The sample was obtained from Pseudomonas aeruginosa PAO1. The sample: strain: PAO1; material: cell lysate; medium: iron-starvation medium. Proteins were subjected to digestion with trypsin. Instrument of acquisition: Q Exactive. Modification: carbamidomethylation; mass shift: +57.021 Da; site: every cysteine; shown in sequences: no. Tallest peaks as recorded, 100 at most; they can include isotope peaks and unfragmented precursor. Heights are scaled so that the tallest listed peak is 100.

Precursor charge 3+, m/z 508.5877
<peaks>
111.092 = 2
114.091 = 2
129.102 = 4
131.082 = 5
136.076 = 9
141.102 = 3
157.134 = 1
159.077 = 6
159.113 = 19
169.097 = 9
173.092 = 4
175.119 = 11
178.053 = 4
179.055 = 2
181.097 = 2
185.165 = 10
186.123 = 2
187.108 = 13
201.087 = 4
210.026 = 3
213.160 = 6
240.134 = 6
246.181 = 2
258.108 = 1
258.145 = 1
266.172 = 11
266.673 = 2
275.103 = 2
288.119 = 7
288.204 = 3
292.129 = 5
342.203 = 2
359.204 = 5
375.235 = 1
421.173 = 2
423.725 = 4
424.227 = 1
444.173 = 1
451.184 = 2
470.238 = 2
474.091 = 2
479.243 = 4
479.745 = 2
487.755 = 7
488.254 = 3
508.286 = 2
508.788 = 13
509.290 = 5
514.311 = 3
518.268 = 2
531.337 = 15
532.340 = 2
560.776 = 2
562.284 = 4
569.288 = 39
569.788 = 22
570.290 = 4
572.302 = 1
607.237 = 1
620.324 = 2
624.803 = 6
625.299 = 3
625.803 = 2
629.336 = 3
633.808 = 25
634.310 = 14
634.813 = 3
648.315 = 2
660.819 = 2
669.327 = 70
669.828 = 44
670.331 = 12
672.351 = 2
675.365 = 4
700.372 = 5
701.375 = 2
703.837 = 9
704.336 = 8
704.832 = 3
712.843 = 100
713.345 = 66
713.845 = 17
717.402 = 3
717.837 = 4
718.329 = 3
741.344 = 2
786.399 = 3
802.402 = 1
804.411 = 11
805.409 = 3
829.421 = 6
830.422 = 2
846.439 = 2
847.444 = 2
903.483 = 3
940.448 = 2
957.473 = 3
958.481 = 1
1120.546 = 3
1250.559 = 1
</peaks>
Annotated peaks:
175.119  y1 +R
288.204  y2 +L
531.337  y4 +SR
266.172  y4^2+
717.402  y6 +AD
359.204  y6^2+
846.439  y7 +E
423.725  y7^2+
487.755  y8^2+ +Q
569.288  y9^2+ +Y
633.808  y10^2+ +E
669.327  y11^2+ +A
712.843  y12^2+ +S
187.108  b2 +VS
258.145  b3 +A
514.311  y4-NH3
629.336  y5-NH3
700.372  y6-NH3
829.421  y7-NH3
957.473  y8-NH3
479.243  y8-NH3^2+
1120.546  y9-NH3
560.776  y9-NH3^2+
624.803  y10-H2O^2+
660.819  y11-NH3^2+
703.837  y12-H2O^2+
169.097  b2-H2O
240.134  b3-H2O
159.113  a2
131.082  int SA-CO
159.077  int SA
173.092  int AE-CO
201.087  int AE
258.108  int QE
288.119  int SAE
292.129  int YQ
421.173  int EYQ
444.173  int QEAD
451.184  int SAEY
136.076  imm(Y)
266.673  y4^2+ isotope
424.227  y7^2+ isotope
479.745  y8-NH3^2+ isotope
488.254  y8^2+ isotope
532.340  y4 isotope
569.788  y9^2+ isotope
570.290  y9^2+ 2nd isotope
625.299  y10-H2O^2+ isotope
625.803  y10-H2O^2+ 2nd isotope
634.310  y10^2+ isotope
634.813  y10^2+ 2nd isotope
669.828  y11^2+ isotope
670.331  y11^2+ 2nd isotope
701.375  y6-NH3 isotope
704.336  y12-H2O^2+ isotope
704.832  y12-H2O^2+ 2nd isotope
713.345  y12^2+ isotope
713.845  y12^2+ 2nd isotope
830.422  y7-NH3 isotope
847.444  y7 isotope
958.481  y8-NH3 isotope
Potential peptides:
  VSAEYQEADSRLR (0.99)
PTMs: none
Molecular formula: C63H102N20O24
Monoisotopic mass: 1522.7376 Da
Explained intensity: 84%
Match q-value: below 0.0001
Protein match: Fe(3+)-pyochelin receptor (fptA, P42512)
Location: 321-333
Protein's organism: Pseudomonas aeruginosa
Neutral mass: 1522.741 Da
Residues whose order the peaks leave open: A8-D9, S10-R11